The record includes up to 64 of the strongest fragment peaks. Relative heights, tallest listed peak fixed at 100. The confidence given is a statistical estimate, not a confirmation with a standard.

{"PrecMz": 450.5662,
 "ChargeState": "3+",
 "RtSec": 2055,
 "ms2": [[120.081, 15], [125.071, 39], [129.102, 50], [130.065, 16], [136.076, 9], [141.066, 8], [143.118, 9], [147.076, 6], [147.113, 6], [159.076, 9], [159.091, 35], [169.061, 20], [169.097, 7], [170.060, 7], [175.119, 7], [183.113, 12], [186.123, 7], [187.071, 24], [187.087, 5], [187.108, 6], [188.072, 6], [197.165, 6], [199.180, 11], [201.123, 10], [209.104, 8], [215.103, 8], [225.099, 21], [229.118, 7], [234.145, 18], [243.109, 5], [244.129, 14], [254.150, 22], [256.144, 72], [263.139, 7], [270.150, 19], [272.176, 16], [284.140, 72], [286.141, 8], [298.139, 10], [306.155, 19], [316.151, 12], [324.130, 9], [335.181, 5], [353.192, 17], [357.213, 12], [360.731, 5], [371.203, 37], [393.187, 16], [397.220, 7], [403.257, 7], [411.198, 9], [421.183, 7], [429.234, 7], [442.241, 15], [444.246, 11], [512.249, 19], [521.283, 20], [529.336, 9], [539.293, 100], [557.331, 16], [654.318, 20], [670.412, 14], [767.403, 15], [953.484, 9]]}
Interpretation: EGIPWIDPAHSK, 0.99
Molecular formula: C62H92N16O18; Error: -0.6 ppm; Matched intensity: 46%; Order taken from the database: E1-G2, I3-P4
Annotation: 129.102: y1-H2O, 147.113: y1, 159.076: a2, 159.091: immonium W, 169.061: b2-H2O, 187.071: b2, 188.072: b2 isotope, 234.145: y2, 270.150: y5(2+), 306.155: internal PAH, 353.192: y3-H2O, 371.203: y3, 393.187: internal PAHS, 397.220: internal IPW, 421.183: internal DPAH, 442.241: y4, 512.249: internal PWID, 521.283: y5-H2O, 539.293: y5, 654.318: y6, 767.403: y7, 953.484: y8

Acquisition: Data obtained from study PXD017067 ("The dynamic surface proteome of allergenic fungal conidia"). Conditions of this sample: organism: Alternaria alternata; material: resting conidia. The enzyme used for digestion was trypsin. Source instrument: Q Exactive.